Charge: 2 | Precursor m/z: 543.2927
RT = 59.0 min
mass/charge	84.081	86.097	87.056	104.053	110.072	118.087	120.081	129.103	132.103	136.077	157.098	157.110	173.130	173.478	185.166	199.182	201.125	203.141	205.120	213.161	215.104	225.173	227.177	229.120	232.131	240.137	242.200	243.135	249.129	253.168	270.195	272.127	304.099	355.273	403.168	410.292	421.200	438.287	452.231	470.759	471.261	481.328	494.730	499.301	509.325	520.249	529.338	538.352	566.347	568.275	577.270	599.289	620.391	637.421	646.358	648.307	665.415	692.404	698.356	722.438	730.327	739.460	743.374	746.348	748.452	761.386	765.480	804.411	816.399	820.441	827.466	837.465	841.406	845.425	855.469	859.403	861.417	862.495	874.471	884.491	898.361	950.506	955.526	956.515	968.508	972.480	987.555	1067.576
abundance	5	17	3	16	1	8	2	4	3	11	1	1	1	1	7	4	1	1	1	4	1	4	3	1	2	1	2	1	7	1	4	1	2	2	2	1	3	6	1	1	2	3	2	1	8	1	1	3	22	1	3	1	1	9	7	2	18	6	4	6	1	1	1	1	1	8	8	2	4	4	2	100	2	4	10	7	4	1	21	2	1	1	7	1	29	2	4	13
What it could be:
1. RLPAAGVGDMV (confidence 0.99)
Modified residues: none
Formula: C46H80N14O14S
Mass error: +0.9 ppm
Cleavages seen: 8 of 10
Protein: Large ribosomal subunit protein uL14 (RPL23, P62829)
Organism: Homo sapiens
Peak assignments: y1 = 118.087, y2 = 249.129, y5 = 520.249, y6 = 577.270, y7 = 648.307, y9 = 816.399, b2 = 270.195, b4 = 438.287, b5 = 509.325, b6 = 566.347, b7 = 665.415, b8 = 722.438, b9 = 837.465, b10 = 968.508, y4-H2O = 403.168, b2-NH3 = 253.168, b9-NH3 = 820.441, a2 = 242.200, a4 = 410.292, a5 = 481.328, a6 = 538.352, a7 = 637.421, GV-CO internal = 129.103, GV internal = 157.098, PAA internal = 240.137, VGD internal = 272.127, GDM internal = 304.099, immonium L/I = 86.097, immonium M = 104.053
Probably mixed in: KLISSYYNV [z=2] - y2 = 232.131, b3 = 355.273, b5 = 529.338, b6 = 692.404, b7 = 855.469

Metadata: Taxonomy: Homo sapiens. Experimental condition: run type: fraction series; strain: SK-N-MC expressing HLA-A*02:01; material: cells; health: Ewing sarcoma; treatment: untreated; extract: HLA class I peptides (bb7.2 immunoprecipitation); fraction: 10. Keep in mind that nobody digested this sample with a protease before measuring it. Recorded on Orbitrap Fusion.